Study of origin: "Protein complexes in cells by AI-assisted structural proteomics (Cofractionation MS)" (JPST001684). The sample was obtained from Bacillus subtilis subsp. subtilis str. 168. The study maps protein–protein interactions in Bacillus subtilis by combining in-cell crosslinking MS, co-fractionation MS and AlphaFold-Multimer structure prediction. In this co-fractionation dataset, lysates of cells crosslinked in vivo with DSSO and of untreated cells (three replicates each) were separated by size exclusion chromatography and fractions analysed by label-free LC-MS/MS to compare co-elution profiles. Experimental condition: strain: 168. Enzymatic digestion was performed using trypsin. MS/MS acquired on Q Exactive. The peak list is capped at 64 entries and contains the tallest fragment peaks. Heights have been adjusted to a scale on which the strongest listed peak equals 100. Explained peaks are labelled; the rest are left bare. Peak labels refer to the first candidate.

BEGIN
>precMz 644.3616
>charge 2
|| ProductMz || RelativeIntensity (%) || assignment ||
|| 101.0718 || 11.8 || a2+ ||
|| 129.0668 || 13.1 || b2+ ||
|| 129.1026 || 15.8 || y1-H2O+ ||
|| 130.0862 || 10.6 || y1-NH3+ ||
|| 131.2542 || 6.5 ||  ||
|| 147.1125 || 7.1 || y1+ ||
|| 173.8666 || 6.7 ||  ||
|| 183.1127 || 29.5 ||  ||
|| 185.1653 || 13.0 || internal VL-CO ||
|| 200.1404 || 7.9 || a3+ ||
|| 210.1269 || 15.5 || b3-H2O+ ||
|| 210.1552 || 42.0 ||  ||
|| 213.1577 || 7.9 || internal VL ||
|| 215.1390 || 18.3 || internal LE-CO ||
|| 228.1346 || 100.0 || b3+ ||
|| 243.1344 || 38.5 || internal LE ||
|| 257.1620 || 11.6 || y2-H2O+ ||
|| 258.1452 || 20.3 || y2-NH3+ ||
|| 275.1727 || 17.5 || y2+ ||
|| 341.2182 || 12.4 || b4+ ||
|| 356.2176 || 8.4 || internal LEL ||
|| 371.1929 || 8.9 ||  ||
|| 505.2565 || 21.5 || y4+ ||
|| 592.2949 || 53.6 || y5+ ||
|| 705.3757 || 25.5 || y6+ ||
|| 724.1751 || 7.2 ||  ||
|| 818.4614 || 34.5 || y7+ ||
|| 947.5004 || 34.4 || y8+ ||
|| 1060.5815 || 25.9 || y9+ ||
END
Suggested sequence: GAVLELISTEQK (very strong)
Modified residues: none
Elemental formula: C56H98N14O20
Monoisotopic mass: 1286.7082 Da
Precursor mass error: +0.4 ppm
Bond coverage: 9 of 11
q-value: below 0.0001
Protein match: Chromosome partition protein Smc (smc, P51834)
Observed mass: 1286.709 Da